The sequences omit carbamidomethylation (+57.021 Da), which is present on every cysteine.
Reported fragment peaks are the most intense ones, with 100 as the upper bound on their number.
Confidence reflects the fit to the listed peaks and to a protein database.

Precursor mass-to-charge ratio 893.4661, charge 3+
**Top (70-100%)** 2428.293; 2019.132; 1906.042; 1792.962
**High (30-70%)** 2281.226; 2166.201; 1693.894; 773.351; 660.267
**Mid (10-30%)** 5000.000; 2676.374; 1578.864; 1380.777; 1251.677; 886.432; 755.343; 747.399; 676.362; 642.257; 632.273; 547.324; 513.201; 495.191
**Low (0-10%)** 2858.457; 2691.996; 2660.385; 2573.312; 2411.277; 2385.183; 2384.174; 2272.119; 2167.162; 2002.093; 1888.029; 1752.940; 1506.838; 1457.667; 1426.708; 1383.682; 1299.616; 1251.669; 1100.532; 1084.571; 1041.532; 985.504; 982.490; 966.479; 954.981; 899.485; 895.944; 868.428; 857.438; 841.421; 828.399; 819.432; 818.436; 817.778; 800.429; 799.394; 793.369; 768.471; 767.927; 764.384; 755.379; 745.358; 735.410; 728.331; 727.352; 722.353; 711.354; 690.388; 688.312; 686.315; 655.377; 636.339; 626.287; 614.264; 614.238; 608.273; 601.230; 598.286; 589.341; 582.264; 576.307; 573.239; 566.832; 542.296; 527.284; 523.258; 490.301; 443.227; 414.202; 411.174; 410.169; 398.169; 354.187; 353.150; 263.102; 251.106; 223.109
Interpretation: SYFDFIIVDAQKPLFFAEGTTLR (confidence 0.50); alternatively SYFDFILVDAQKPLFFAEGTTLR (confidence 0.50)
I/L variants: identical fragment masses.
Neutral mass: 2677.376 Da
Fragment annotation (top candidate): 223.109 = a2, 251.106 = b2, 263.102 = internal-FD, 398.169 = b3, 410.169 = internal-FDF, 443.227 = internal-DAQK, 490.301 = y4, 495.191 = b4-H2O, 513.201 = b4, 523.258 = internal-FDFI, 547.324 = y5, 573.239 = internal-YFDF, 632.273 = a5, 642.257 = b5-H2O, 660.267 = b5, 676.362 = y6, 690.388 = y12++, 745.358 = a6, 747.399 = y7, 755.343 = b6-H2O, 773.351 = b6, 819.432 = b14++, 868.428 = b7-H2O, 886.432 = b7, 985.504 = b8, 1041.532 = y9, 1100.532 = b9, 1251.677 = y11, 1299.616 = b11, 1578.864 = y14, 1693.894 = y15, 1792.962 = y16, 1888.029 = y17-H2O, 1906.042 = y17, 2002.093 = y18-NH3, 2019.132 = y18, 2166.201 = y19, 2272.119 = b20-H2O, 2281.226 = y20, 2411.277 = y21-NH3, 2428.293 = y21

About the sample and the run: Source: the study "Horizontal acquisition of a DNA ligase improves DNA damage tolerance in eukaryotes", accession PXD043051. Species of origin: Adineta vaga. The sample: material: whole animal soluble protein extract. Digestion protease: trypsin. Note that the instrument was timsTOF Pro.